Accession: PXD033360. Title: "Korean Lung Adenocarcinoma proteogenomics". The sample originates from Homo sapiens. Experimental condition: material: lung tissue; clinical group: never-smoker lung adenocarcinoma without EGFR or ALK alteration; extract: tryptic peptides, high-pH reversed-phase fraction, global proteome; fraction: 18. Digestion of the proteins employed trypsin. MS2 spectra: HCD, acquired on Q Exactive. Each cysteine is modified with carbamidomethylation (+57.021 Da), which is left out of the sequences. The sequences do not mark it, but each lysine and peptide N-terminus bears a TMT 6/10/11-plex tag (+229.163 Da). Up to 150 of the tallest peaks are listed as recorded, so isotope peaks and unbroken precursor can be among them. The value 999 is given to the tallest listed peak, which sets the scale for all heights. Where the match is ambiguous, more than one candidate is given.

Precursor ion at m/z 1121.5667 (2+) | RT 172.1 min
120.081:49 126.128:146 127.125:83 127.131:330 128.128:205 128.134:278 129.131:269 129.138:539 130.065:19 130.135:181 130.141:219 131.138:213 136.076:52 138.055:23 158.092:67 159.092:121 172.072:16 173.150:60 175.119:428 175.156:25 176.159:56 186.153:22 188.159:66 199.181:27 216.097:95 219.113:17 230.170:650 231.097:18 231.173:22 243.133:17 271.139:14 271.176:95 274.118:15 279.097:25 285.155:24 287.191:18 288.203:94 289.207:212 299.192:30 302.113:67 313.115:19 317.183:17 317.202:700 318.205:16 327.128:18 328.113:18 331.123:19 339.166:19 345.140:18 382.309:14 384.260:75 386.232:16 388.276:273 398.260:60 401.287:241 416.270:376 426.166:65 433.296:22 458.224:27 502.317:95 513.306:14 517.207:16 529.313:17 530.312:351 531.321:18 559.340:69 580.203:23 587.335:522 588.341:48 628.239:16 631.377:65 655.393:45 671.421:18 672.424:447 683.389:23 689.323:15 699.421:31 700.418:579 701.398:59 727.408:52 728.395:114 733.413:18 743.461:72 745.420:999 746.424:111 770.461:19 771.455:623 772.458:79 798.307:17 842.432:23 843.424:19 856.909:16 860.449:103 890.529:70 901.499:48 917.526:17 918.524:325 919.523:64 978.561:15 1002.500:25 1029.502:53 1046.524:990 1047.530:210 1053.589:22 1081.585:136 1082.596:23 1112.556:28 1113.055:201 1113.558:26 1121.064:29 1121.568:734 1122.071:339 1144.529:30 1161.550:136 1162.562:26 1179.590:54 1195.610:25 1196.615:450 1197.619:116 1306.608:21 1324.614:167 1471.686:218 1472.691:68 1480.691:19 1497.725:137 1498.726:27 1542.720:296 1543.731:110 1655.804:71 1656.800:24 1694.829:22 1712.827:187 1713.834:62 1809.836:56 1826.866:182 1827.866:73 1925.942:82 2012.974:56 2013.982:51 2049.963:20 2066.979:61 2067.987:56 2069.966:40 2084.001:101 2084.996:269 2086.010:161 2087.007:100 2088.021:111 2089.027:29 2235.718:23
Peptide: SVNGLAFYDWDNTELIR - almost certain
Elemental formula: C99[13C]4H153N24[15N]O31; Calculated monoisotopic mass: 2241.1269 Da; Precursor error: -3.6 ppm; Intensity explained: 88%; Precursor neutral mass: 2241.119 Da
Ions assigned: 120.081 is Imm-F, 126.128 is reporter, 127.125 is reporter, 127.131 is reporter, 128.128 is reporter, 128.134 is reporter, 129.131 is reporter, 129.138 is reporter, 130.135 is reporter, 130.141 is reporter, 131.138 is reporter, 136.076 is Imm-Y, 158.092 is y_1-NH3+, 159.092 is Imm-W, 172.072 is NG internal, 175.119 is y_1+, 216.097 is NT internal, 219.113 is AF internal, 230.170 is whole tag, 231.097 is TE internal, 231.173 is whole tag isotope, 243.133 is EL internal, 271.139 is VNG internal, 271.176 is y_2-NH3+, 274.118 is DW-CO internal, 279.097 is YD internal, 285.155 is NGL internal, 288.203 is y_2+, 289.207 is a_1+, 302.113 is DW internal, 313.115 is DNT-H2O internal, 317.202 is b_1+, 318.205 is b_1+ isotope, 327.128 is NTE-H2O internal, 331.123 is DNT internal, 345.140 is NTE internal, 384.260 is y_3-NH3+, 388.276 is a_2+, 398.260 is b_2-H2O+, 401.287 is y_3+, 416.270 is b_2+, 426.166 is FYD internal, 458.224 is NTEL internal, 502.317 is a_3+, 513.306 is y_4-NH3+, 517.207 is WDNT internal, 530.312 is b_3+, 559.340 is a_4+, 580.203 is YDWD internal, 587.335 is b_4+, 588.341 is b_4+ isotope, 631.377 is y_5+, 672.424 is a_5+, 683.389 is b_5-NH3+, 700.418 is b_5+, 727.408 is y_6-H2O+, 728.395 is y_6-NH3+, 743.461 is a_6+, 745.420 is y_6+, 746.424 is y_6+ isotope, 771.455 is b_6+, 772.458 is b_6+ isotope, 842.432 is y_7-H2O+, 843.424 is y_7-NH3+, 856.909 is y_14++, 860.449 is y_7+, 890.529 is a_7+, 901.499 is b_7-NH3+, 918.524 is b_7+, 919.523 is b_7+ isotope, 1029.502 is y_8-NH3+, 1046.524 is y_8+, 1047.530 is y_8+ isotope, 1053.589 is a_8+, 1081.585 is b_8+, 1082.596 is b_8+ isotope, 1112.556 is prec-H2O++, 1113.055 is prec-NH3++, 1113.558 is prec-NH3++ isotope, 1121.568 is prec++, 1122.071 is prec++ isotope, 1144.529 is y_9-NH3+, 1161.550 is y_9+, 1162.562 is y_9+ isotope, 1179.590 is b_9-NH3+, 1196.615 is b_9+, 1197.619 is b_9+ isotope, 1306.608 is y_10-H2O+, 1324.614 is y_10+, 1471.686 is y_11+, 1472.691 is y_11+ isotope, 1480.691 is b_11-NH3+, 1497.725 is b_11+, 1498.726 is b_11+ isotope, 1542.720 is y_12+, 1543.731 is y_12+ isotope, 1655.804 is y_13+, 1656.800 is y_13+ isotope, 1809.836 is y_15-NH3+, 1826.866 is y_15+, 1827.866 is y_15+ isotope, 1925.942 is y_16+